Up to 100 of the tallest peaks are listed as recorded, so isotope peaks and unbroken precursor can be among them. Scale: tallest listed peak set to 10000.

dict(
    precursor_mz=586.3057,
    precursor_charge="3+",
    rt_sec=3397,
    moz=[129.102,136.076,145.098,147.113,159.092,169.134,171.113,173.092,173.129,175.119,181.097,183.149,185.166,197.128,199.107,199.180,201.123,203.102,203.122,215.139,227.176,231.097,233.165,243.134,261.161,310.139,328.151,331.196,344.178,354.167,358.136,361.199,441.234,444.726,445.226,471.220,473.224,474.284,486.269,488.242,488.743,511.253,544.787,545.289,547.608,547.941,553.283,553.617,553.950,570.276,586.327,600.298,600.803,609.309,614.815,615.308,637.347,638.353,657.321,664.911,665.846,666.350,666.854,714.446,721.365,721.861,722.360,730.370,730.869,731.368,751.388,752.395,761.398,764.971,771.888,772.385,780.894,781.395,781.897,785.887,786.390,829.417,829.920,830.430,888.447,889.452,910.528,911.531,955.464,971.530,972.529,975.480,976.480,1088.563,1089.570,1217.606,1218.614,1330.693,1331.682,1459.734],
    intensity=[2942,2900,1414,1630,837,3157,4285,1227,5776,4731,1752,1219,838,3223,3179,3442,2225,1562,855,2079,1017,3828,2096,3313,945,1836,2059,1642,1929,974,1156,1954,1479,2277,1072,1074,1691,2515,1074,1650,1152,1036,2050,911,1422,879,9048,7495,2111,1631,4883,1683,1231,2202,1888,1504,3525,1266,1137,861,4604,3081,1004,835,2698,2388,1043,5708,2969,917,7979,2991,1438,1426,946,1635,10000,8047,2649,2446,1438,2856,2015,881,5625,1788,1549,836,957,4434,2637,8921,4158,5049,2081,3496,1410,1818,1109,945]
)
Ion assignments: 136.076 (imm(Y)) | 159.092 (imm(W)) | 169.134 (a2) | 171.113 (internal PT-CO) | 173.129 (internal LS-CO) | 175.119 (y1) | 181.097 (internal PT-H2O) | 197.128 (b2) | 199.107 (internal PT) | 201.123 (internal LS) | 203.102 (internal TE-CO) | 215.139 (internal EL-CO) | 231.097 (internal TE) | 243.134 (internal EL) | 310.139 (internal PTE-H2O) | 328.151 (internal PTE) | 361.199 (y2) | 441.234 (internal PTEL) | 444.726 (y6^2) | 445.226 (y6^2 iso1) | 473.224 (internal TELE) | 474.284 (y3) | 488.242 (y7^2) | 488.743 (y7^2 iso1) | 544.787 (y8^2) | 545.289 (y8^2 iso1) | 553.283 (y13^3) | 553.617 (y13^3 iso1) | 553.950 (y13^3 iso2) | 570.276 (internal PTELE) | 600.298 (y9-H2O^2) | 600.803 (y9-H2O^2 iso1) | 609.309 (y9^2) | 637.347 (y4) | 638.353 (y4 iso1) | 665.846 (y10^2) | 666.350 (y10^2 iso1) | 666.854 (y10^2 iso2) | 721.365 (y11-H2O^2) | 721.861 (y11-H2O^2 iso1) | 722.360 (y11-H2O^2 iso2) | 730.370 (y11^2) | 730.869 (y11^2 iso1) | 731.368 (y11^2 iso2) | 751.388 (y5) | 752.395 (y5 iso1) | 771.888 (y12-H2O^2) | 772.385 (y12-NH3^2) | 780.894 (y12^2) | 781.395 (y12^2 iso1) | 781.897 (y12^2 iso2) | 829.417 (y13^2) | 829.920 (y13^2 iso1) | 888.447 (y6) | 889.452 (y6 iso1) | 975.480 (y7) | 976.480 (y7 iso1) | 1088.563 (y8) | 1089.570 (y8 iso1) | 1217.606 (y9) | 1218.614 (y9 iso1) | 1330.693 (y10) | 1459.734 (y11)
Candidate sequences:
1. VPTELELSHNYLWR, 0.99
Molecular formula: C81H121N21O23; Theoretical neutral mass: 1755.8944 Da; Precursor mass error: +0.5 ppm; Backbone bonds with an ion: 13 of 13; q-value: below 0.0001; Precursor neutral mass: 1755.895 Da; Order taken from the database: none

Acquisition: The sample comes from Maribacter sp. MAR_2009_72. Conditions of this sample: strain: MAR_2009_72 (DSM 29384); material: cells; medium: HaHa_100V with 0.3 g/L casamino acids; treatment: galactose; dose: 2 g/L; time: harvest at OD600 0.25. The proteins had been digested by trypsin. Acquired on Q Exactive HF with HCD.